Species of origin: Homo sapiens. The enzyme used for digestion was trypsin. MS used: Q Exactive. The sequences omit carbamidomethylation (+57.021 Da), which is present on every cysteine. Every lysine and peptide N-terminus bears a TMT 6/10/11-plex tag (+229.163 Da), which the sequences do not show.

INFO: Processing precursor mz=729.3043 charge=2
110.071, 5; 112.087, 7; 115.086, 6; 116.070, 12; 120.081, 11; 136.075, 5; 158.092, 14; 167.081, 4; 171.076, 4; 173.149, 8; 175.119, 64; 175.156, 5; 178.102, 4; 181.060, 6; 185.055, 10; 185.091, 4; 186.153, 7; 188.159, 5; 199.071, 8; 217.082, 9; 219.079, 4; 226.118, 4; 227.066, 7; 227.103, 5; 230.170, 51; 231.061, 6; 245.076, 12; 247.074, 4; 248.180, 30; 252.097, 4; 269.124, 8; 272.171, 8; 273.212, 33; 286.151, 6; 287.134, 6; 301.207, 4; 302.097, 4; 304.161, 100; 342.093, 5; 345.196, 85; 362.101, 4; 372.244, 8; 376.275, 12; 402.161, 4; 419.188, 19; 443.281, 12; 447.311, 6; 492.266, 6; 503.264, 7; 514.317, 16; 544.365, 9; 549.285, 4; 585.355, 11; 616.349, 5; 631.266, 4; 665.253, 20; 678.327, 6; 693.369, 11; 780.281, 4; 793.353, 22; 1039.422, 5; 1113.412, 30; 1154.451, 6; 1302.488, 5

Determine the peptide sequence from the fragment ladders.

Converting the precursor at m/z 729.3043 (2+) to neutral mass gives 1456.594 Da.

The y series is read from the C-terminus and starts from water plus a proton (19.018):
y1 175.119: +156.101 = R
y2 304.161: +129.042 = E
y3 419.188: +115.027 = D
y5 665.253: +246.065 = tentatively D + M, order unknown
y6 780.281: +115.028 = D
y? 1113.412: +333.131 = tentatively F + W, or M(+15.99) + W, order unknown
Delta (MH+ - last y): 344.19 = perhaps D, after taking off the terminal +229.16

Reading the b ions from the N-terminus, with a proton (1.007) as the start:
b1 345.196: +344.189 = perhaps D, after taking off the terminal +229.16
b2 492.266: +147.070 = F
b3 549.285: +57.019 = G
b4 678.327: +129.042 = E
b5 793.353: +115.026 = D
b7 1039.422: +246.069 = tentatively D + M, order unknown
b8 1154.451: +115.029 = D
Step from the last b ion to MH+ less water: 285.14 = tentatively E + R, or V + W, order unknown

What the steps support is [344.189 Da]FGED[246.069 Da]DER; they leave the rest open.

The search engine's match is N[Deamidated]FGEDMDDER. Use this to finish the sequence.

The gap of 344.189 is [TMT6plex]-N[Deamidated], calculated 344.190.
The gap of 246.069 is MD, calculated 246.067.
The peptide's calculated mass is 1456.598 Da.

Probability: 0.99
Identified fragments: 112.09 -> R-NH3 immonium, 120.08 -> F immonium, 158.09 -> y1-NH3+, 175.12 -> y1+, 217.08 -> int ED-CO, 219.08 -> int DM-CO, 227.07 -> int ED-H2O, 230.17 -> intact tag, 231.06 -> int DD, 245.08 -> int ED, 247.07 -> int DM, 286.15 -> y2-H2O+, 287.13 -> y2-NH3+, 302.10 -> int GED, 304.16 -> y2+, 345.20 -> b1+, 362.10 -> int DMD, 402.16 -> y3-NH3+, 419.19 -> y3+, 492.27 -> b2+, 549.29 -> b3+, 665.25 -> y5+, 678.33 -> b4+, 780.28 -> y6+, 793.35 -> b5+, 1039.42 -> b7+, 1113.41 -> y9+, 1154.45 -> b8+